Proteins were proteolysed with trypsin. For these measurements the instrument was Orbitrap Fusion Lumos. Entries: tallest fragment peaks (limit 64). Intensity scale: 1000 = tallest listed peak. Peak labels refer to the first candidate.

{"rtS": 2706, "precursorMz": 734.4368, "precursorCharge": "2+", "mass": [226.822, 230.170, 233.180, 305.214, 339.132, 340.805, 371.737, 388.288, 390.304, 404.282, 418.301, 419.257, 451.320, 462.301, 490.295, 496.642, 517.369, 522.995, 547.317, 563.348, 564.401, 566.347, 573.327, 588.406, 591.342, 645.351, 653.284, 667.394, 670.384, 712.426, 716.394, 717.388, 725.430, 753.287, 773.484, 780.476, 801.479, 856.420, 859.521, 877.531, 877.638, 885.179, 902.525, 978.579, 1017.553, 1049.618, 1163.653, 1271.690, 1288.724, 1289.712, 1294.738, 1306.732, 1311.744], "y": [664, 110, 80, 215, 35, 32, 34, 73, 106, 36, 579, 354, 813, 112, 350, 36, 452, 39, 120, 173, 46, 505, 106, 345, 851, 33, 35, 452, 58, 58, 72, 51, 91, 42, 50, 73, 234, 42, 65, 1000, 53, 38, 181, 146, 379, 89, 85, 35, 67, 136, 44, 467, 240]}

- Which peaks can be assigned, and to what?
  451.320: y_1, 566.347: y_2, 667.394: y_3, 780.476: y_4, 877.531: y_5, 978.579: y_6, 1049.618: y_7, 419.257: b_1, 490.295: b_2, 591.342: b_3, 801.479: b_5, 902.525: b_6, 1017.553: b_7, 859.521: y_5-H2O, 573.327: b_3-H2O, 670.384: b_4-H2O, 462.301: a_2, 563.348: a_3, 773.484: a_5, 725.430: p-H2O++, 305.214: whole tag

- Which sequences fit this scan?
  [+304.2071]-NATPITN[+0.9840]K[+304.2071] [confident, 99%]